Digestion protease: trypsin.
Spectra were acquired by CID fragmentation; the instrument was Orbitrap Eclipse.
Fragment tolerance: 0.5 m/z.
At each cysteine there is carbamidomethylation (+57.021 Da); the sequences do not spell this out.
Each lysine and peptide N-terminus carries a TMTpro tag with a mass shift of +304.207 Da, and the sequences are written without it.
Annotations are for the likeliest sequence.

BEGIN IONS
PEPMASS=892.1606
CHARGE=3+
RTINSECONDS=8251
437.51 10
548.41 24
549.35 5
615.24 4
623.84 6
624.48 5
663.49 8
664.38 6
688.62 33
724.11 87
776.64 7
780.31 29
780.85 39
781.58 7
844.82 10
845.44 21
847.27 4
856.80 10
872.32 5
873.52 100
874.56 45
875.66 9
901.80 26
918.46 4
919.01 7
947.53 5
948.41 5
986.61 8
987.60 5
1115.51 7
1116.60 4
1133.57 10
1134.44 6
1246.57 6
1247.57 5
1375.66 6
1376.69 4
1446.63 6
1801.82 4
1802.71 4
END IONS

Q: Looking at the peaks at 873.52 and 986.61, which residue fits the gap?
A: Subtraction gives 113.09, which matches the residue mass of leucine or isoleucine (L/I) (113.08).

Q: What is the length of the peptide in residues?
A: Length: 18 residues.

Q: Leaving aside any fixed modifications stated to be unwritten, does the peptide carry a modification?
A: Nope.

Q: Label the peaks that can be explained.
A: 548.41 y2; 663.49 y3; 776.64 y4; 873.52 y5; 437.51 y5²⁺; 986.61 y6; 615.24 b2; 947.53 b5; 1133.57 b7; 1246.57 b8; 623.84 b8²⁺; 1375.66 b9; 688.62 b9²⁺; 1446.63 b10; 724.11 b10²⁺; 780.85 b11²⁺; 844.82 b12²⁺; 1801.82 b13; 901.80 b13²⁺; 549.35 y2 iso1; 874.56 y5 iso1; 987.60 y6 iso1; 1134.44 b7 iso1; 1247.57 b8 iso1; 1376.69 b9 iso1; 1802.71 b13 iso1

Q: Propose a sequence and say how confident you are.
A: YFGQFGEIEAIELPIDPK - very strong

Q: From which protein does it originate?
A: Heterogeneous nuclear ribonucleoprotein A/B (Hnrnpab, Q99020), residues 178 to 195.